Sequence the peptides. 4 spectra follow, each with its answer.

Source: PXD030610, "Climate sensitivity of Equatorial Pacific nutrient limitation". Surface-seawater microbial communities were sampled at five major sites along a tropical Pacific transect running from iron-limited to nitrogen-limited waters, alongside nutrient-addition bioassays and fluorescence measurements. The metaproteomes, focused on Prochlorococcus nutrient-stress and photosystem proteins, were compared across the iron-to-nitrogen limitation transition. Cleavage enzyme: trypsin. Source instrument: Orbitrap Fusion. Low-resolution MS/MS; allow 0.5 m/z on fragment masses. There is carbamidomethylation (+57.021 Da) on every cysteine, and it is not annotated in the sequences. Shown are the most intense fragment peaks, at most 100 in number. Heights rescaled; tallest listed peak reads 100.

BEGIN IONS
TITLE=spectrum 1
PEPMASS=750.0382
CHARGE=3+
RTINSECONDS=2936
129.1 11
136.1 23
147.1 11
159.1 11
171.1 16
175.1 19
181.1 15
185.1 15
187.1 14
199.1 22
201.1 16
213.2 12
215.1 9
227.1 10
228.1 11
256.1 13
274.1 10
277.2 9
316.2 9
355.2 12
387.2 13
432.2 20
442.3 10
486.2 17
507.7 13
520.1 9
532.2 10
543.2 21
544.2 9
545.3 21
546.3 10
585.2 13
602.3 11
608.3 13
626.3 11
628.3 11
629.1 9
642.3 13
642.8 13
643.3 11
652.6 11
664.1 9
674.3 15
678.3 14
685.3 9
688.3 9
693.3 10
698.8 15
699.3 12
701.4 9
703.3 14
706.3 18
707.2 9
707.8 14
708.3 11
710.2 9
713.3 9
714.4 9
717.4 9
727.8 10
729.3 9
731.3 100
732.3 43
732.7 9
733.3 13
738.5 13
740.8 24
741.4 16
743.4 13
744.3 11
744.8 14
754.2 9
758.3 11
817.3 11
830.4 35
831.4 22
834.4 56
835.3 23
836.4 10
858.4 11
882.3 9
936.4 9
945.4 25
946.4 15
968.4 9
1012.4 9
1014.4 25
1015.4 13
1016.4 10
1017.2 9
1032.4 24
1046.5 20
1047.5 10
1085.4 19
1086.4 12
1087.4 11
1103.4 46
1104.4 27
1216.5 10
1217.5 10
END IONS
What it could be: {"MPSAVGYQPTLGTDVGELQER": 0.99}
Explained intensity: 49%; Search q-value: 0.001; Observed mass: 2247.093 Da
What each peak is:
m/z 175.1: y1
m/z 432.2: y3
m/z 545.3: y4
m/z 674.3: y5
m/z 731.3: y6
m/z 830.4: y7
m/z 945.4: y8
m/z 1046.5: y9
m/z 1103.4: y10
m/z 1216.5: y11
m/z 707.8: y13 2+
m/z 316.2: b3
m/z 387.2: b4
m/z 486.2: b5
m/z 543.2: b6
m/z 706.3: b7
m/z 834.4: b8
m/z 1032.4: b10
m/z 652.6: b13 2+
m/z 817.3: b8-NH3
m/z 1014.4: b10-H2O
m/z 201.1: a2
m/z 136.1: imm(Y)
m/z 544.2: b6 13C
m/z 546.3: y4 13C
m/z 707.2: b7 13C
m/z 732.3: y6 13C
m/z 831.4: y7 13C
m/z 835.3: b8 13C
m/z 946.4: y8 13C
m/z 1015.4: b10-H2O 13C
m/z 1047.5: y9 13C
m/z 1104.4: y10 13C

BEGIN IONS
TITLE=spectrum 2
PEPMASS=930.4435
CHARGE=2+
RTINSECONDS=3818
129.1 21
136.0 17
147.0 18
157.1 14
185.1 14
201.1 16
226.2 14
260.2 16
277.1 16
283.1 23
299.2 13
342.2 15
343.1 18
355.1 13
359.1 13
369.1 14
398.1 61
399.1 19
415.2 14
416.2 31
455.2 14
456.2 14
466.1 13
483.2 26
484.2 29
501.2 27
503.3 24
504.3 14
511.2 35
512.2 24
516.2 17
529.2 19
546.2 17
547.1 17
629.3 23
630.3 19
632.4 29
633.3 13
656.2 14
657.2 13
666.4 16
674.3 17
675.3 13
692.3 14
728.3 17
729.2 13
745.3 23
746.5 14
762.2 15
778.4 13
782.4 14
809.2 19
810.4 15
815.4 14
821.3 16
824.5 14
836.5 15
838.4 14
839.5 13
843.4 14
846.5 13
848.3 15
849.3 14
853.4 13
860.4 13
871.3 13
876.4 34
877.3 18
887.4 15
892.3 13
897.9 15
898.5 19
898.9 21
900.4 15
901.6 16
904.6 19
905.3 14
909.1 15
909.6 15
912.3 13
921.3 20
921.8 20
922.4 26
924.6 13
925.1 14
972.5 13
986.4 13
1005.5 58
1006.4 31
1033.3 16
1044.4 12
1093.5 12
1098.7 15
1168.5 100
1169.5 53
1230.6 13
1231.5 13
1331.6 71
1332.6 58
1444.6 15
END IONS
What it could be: {"EGNDLYYEMIESGVIK": 0.99}
Explained intensity: 45%; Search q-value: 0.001; Observed mass: 1858.872 Da
What each peak is:
m/z 147.0: y1
m/z 260.2: y2
m/z 359.1: y3
m/z 416.2: y4
m/z 503.3: y5
m/z 632.4: y6
m/z 745.3: y7
m/z 876.4: y8
m/z 1005.5: y9
m/z 1168.5: y10
m/z 1331.6: y11
m/z 666.4: y11 2+
m/z 529.2: b5
m/z 692.3: b6
m/z 1444.6: b12
m/z 129.1: y1-H2O
m/z 342.2: y3-NH3
m/z 283.1: b3-H2O
m/z 398.1: b4-H2O
m/z 511.2: b5-H2O
m/z 674.3: b6-H2O
m/z 501.2: a5
m/z 921.3: precursor-H2O 2+
m/z 136.0: imm(Y)
m/z 633.3: y6 13C
m/z 746.5: y7 13C
m/z 877.3: y8 13C
m/z 1006.4: y9 13C
m/z 1169.5: y10 13C
m/z 1332.6: y11 13C

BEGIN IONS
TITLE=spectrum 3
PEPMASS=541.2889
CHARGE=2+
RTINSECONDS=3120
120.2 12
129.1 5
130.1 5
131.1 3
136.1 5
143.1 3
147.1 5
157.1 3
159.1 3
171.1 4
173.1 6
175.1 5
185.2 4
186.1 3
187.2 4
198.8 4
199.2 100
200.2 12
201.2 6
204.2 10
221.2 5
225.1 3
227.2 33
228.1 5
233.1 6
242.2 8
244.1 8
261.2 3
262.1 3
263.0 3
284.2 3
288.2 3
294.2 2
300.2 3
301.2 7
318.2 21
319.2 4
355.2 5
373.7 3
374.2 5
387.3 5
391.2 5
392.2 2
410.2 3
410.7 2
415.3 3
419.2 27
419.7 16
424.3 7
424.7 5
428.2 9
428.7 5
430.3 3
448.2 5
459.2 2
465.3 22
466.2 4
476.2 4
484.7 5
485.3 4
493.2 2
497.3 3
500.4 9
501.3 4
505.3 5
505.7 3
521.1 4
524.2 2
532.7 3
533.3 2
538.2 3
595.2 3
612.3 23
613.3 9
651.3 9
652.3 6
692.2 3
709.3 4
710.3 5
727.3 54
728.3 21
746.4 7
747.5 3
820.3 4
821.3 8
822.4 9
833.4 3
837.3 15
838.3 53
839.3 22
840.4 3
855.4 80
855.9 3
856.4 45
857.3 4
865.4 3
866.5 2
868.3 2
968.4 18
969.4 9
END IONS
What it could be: {"LLQDFFNGK": 0.99}
Explained intensity: 62%; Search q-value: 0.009; Observed mass: 1080.563 Da
What each peak is:
m/z 147.1: y1
m/z 204.2: y2
m/z 318.2: y3
m/z 465.3: y4
m/z 612.3: y5
m/z 727.3: y6
m/z 855.4: y7
m/z 428.2: y7 2+
m/z 968.4: y8
m/z 227.2: b2
m/z 355.2: b3
m/z 129.1: y1-H2O
m/z 187.2: y2-NH3
m/z 300.2: y3-H2O
m/z 301.2: y3-NH3
m/z 448.2: y4-NH3
m/z 837.3: y7-H2O
m/z 838.3: y7-NH3
m/z 419.2: y7-H2O 2+
m/z 746.4: b6-H2O
m/z 199.2: a2
m/z 120.2: imm(F)
m/z 466.2: y4 13C
m/z 613.3: y5 13C
m/z 728.3: y6 13C
m/z 839.3: y7-NH3 13C
m/z 969.4: y8 13C

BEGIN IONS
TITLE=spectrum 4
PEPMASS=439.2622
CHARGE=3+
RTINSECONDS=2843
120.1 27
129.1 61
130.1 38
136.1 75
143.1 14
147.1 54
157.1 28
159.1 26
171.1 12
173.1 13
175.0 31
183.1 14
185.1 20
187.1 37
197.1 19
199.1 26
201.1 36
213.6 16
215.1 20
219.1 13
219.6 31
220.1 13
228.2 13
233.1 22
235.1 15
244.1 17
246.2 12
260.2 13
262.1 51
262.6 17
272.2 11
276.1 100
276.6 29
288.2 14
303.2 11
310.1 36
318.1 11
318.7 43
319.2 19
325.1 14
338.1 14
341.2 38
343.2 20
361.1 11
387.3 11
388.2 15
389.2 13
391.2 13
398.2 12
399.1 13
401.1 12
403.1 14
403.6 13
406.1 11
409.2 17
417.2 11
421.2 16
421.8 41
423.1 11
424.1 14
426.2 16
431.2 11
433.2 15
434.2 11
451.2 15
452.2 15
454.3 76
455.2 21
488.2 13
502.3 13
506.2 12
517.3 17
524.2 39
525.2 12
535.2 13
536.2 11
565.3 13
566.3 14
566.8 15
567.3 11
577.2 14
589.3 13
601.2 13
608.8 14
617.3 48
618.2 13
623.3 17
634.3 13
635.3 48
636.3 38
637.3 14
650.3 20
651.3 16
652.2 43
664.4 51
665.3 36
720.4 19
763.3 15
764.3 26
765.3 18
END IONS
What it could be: {"ALRLPLQDVYK": 0.98}
Explained intensity: 31%; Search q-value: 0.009; Observed mass: 1314.765 Da
What each peak is:
m/z 147.1: y1
m/z 310.1: y2
m/z 409.2: y3
m/z 524.2: y4
m/z 652.2: y5
m/z 488.2: y8 2+
m/z 566.3: y9 2+
m/z 185.1: b2
m/z 341.2: b3
m/z 276.1: b5 2+
m/z 664.4: b6
m/z 129.1: y1-H2O
m/z 391.2: y3-H2O
m/z 506.2: y4-H2O
m/z 157.1: a2
m/z 454.3: b4 or b8 2+
m/z 136.1: imm(Y)
m/z 525.2: y4 13C